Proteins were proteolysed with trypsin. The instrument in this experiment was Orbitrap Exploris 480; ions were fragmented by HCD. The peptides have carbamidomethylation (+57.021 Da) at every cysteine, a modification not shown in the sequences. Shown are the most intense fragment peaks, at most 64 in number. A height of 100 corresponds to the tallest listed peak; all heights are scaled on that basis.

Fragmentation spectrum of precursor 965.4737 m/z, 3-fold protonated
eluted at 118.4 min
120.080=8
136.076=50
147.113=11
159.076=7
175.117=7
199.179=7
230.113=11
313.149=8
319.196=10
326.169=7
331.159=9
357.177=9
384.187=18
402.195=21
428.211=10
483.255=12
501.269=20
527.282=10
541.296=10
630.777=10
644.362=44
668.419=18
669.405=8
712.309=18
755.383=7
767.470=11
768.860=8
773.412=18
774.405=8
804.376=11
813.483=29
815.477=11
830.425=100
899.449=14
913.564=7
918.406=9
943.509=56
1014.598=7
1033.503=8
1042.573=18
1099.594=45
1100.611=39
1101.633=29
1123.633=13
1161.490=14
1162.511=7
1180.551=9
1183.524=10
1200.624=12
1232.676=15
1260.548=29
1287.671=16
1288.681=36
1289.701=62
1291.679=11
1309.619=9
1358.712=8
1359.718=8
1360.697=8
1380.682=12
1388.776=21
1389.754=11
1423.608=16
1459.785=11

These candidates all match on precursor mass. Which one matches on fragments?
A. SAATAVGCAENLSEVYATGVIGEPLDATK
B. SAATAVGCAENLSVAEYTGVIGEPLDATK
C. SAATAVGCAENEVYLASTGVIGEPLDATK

Best fit: C

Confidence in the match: 0.99
Labelled peaks:
* 136.076 = imm Y
* 147.113 = y1
* 159.076 = b2
* 230.113 = b3
* 313.149 = b4-H2O
* 319.196 = y3
* 326.169 = internal PLD
* 331.159 = b4
* 384.187 = b5-H2O
* 402.195 = b5
* 483.255 = b6-H2O
* 501.269 = b6
* 541.296 = y11-H2O²⁺
* 644.362 = y6
* 755.383 = y7-H2O
* 773.412 = y7
* 830.425 = y8
* 918.406 = b10
* 943.509 = y9
* 1042.573 = y10
* 1099.594 = y11
* 1161.490 = b12
* 1200.624 = y12
* 1260.548 = b13
* 1287.671 = y13
* 1358.712 = y14
* 1359.718 = y14 iso1
* 1423.608 = b14